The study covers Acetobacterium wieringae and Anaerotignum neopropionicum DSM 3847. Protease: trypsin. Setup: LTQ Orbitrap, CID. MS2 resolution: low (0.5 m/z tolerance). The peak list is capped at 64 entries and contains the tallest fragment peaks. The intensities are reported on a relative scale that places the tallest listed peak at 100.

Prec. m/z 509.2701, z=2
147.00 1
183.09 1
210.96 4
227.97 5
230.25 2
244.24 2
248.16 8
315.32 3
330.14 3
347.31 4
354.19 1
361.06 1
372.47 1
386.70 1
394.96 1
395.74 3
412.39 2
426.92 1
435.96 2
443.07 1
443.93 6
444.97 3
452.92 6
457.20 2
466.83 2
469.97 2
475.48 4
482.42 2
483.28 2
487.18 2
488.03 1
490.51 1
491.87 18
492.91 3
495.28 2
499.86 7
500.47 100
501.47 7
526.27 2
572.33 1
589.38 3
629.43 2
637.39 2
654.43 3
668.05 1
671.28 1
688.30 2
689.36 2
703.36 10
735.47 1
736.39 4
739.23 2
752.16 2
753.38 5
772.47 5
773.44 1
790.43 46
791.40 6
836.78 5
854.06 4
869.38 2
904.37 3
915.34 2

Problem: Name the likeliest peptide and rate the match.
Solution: {"LNSNNQVTK": "99%"}

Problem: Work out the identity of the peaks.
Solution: 248.16 y2, 347.31 y3, 475.48 y4, 589.38 y5, 703.36 y6, 790.43 y7, 395.74 y7²⁺, 904.37 y8, 452.92 y8²⁺, 227.97 b2, 315.32 b3, 330.14 y3-NH3, 457.20 y4-H2O, 772.47 y7-H2O, 654.43 b6-NH3, 753.38 b7-NH3, 500.47 precursor-H2O²⁺, 791.40 y7+i

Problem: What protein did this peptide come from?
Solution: SLH domain-containing protein (CLNEO_25640, A0A136WC10, Anaerotignum neopropionicum), residues 770 to 778.